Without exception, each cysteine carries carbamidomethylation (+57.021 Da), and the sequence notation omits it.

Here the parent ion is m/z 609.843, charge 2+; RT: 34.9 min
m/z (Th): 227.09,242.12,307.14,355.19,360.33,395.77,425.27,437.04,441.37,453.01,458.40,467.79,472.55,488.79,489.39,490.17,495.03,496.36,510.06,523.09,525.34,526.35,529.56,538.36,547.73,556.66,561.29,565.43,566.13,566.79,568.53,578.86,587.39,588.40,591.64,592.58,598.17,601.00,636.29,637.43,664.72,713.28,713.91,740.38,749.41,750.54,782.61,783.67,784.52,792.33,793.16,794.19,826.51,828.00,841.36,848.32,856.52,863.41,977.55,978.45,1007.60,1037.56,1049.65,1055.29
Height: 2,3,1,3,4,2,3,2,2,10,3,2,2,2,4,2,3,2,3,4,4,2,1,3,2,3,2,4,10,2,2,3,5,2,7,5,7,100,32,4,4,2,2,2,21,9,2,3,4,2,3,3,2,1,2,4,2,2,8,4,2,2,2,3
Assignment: QLDIIFENVK
Assignment confidence: 99%
Explained intensity: 61% | Bonds covered: 4 of 9 | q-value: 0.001 | From protein: carboxypeptidase Taq (Tb11.02.0100, Q386R0) | Organism: Trypanosoma brucei
Identified fragments: 242.12: b2+, 360.33: y3+, 453.01: b4-NH3+, 565.43: b5-H2O+, 566.13: b5-NH3+, 601.00: precursor-H2O++, 636.29: y5+, 637.43: y5+ 13C, 749.41: y6+, 750.54: y6+ 13C, 841.36: b7-H2O+, 977.55: y8+, 978.45: y8+ 13C

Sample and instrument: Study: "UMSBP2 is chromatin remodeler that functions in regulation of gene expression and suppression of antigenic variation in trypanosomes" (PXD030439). The specimen is from Trypanosoma brucei. Sample details: material: cell lysate; treatment: affinity pull-down with TbUMSBP2 bait; extract: high-salt eluate, SDS-PAGE gel band, tryptic digest. The peptides come from proteins digested with trypsin. Spectra were acquired by CID fragmentation; the instrument was LTQ Orbitrap. Fragment tolerance: 0.5 m/z.